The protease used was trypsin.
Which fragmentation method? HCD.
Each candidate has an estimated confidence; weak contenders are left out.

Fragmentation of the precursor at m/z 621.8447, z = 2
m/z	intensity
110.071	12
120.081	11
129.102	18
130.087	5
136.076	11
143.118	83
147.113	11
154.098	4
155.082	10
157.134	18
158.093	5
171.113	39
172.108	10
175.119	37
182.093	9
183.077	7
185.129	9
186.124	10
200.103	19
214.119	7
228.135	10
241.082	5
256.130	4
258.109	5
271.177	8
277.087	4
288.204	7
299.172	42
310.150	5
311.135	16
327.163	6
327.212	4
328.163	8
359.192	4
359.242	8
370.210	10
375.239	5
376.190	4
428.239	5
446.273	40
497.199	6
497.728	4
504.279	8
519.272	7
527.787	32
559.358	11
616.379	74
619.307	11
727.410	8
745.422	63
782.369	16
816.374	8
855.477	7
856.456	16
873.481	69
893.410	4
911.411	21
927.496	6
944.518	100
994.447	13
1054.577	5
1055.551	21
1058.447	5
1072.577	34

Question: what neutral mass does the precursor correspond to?
Computed: 1241.675 Da. Method: (m/z − 1.00728) × 2.

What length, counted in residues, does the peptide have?
Its length is 12 residues.

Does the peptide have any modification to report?
No modifications to list.

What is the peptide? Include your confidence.
AVQAQEGISALR - confident, 99%

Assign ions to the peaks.
y9 944.52, a2 143.12, y6 616.38, y8 873.48, y7 745.42, b3 299.17, y4 446.27, b2 171.11, y1 175.12, y10 1072.58, y10-H2O²⁺ 527.79, y10-NH3 1055.55, internal QA 200.10, internal AL-CO 157.13, y8-NH3 856.46, y5 559.36, b4 370.21, internal VQ 228.14, internal QA-CO 172.11, internal AL 185.13, y3 359.24, internal QAQ 328.16, a3 271.18, y7-H2O 727.41, y2 288.20, y8-H2O 855.48, y9-NH3 927.50, y1-NH3 158.09, internal QE 258.11, y8-H2O²⁺ 428.24

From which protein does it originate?
Uncharacterized protein (CFC21_017304, A0A9R1J2L8), residues 243 to 254 (not unique: other genes encoding it, 3).

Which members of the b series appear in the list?
b2, b3 and b4.

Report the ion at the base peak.
The ion at m/z 944.518 is y9, corresponding to the last 9 residues (AQEGISALR), charge 1+.

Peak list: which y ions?
y1, y2, y3, y4, y5, y6, y7, y8, y9 and y10.